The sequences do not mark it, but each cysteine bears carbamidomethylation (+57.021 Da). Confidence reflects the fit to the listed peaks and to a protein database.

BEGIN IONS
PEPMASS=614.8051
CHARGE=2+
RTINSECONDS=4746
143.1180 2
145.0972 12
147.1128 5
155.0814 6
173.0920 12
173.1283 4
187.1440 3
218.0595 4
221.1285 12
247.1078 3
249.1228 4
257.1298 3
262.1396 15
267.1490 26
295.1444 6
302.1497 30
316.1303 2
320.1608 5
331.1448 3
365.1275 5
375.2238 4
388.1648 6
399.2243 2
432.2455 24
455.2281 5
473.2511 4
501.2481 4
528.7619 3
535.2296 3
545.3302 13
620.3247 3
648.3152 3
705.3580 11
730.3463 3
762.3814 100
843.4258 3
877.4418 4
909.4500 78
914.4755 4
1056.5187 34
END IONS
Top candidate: ATFFGCIGIDK
Est. probability: 99%
Modified residues: only the fixed ones
Chemical formula: C56H85N13O16S
Error: -0.1 ppm
Explained intensity: 90%
Bond coverage: 9 of 10
Protein match: Adenosine kinase (ADK, P55263)
Species: Homo sapiens
Order not fixed by the main ion series: A1-T2
Peak annotations: y1 (147.11); y2 (262.14); y3 (375.22); y4 (432.25); y5 (545.33); y6 (705.36); y7 (762.38); y8 (909.45); y8 2+ (455.23); y9 (1056.52); y9 2+ (528.76); b2 (173.09); b3 (320.16); b2-H2O (155.08); b3-H2O (302.15); a2 (145.10); internal GC (218.06); internal TF-CO (221.13); internal TF (249.12); internal FF-CO (267.15); internal FF (295.14); internal GCI (331.14); internal FGC (365.13); internal GCIG (388.16); internal IGID (399.22)

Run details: This sample is of Homo sapiens origin. Recorded for this sample: strain: NB4; material: cells; medium: RPMI-1640; method: label-free nanoLC-MS/MS, Q Exactive, Top10 HCD. Fragmentation was carried out by HCD.